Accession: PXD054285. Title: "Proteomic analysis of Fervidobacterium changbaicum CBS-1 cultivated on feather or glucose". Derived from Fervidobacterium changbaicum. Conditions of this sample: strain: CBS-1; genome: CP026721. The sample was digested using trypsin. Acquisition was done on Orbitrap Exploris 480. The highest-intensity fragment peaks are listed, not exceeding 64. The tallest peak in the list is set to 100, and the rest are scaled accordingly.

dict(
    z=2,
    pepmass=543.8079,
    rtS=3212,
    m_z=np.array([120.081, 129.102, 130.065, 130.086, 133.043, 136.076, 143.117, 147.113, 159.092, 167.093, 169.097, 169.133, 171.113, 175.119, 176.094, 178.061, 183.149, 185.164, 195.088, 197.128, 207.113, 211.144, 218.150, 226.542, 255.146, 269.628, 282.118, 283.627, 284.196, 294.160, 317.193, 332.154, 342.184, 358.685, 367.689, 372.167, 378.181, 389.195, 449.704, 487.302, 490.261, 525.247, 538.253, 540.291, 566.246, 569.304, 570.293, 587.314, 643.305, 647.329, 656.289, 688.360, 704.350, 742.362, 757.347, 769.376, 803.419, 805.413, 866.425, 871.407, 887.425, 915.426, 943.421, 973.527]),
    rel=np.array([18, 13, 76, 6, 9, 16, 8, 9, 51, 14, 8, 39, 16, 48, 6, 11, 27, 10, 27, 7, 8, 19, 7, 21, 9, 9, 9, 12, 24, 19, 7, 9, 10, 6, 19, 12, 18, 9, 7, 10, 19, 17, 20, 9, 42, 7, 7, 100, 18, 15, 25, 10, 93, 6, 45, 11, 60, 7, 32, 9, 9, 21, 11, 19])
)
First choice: LGIVGC(+57.02)GIAAR 99%
PTMs: carbamidomethylation on C6 | Chemical formula: C46H83N15O13S | Calculated mass: 1085.6015 Da | Intensity explained: 24% | Backbone bonds with an ion: 8 of 10 | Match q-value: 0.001 | Organism: Fervidobacterium changbaicum | Precursor neutral mass: 1085.601 Da
Interpreted peaks: immonium C(cam) at 133.043, a2+ at 143.117, b2+ at 171.113, y1+ at 175.119, b3+ at 284.196, y3+ at 317.193, y5+ at 487.302, y6+ at 647.329, y7+ at 704.350, y8+ at 803.419, y10+ at 973.527
Probably co-isolated: GHSFHPVPIMFC(+57.02)AK, charge 3, m/z 543.27; its peaks: y1+ at 147.113, b2+ at 195.088, y2+ at 218.150, b3+ at 282.118, y3+ at 378.181, y4+ at 525.247, b5+ at 566.246, y5+ at 656.289, y6+ at 769.376, y7+ at 866.425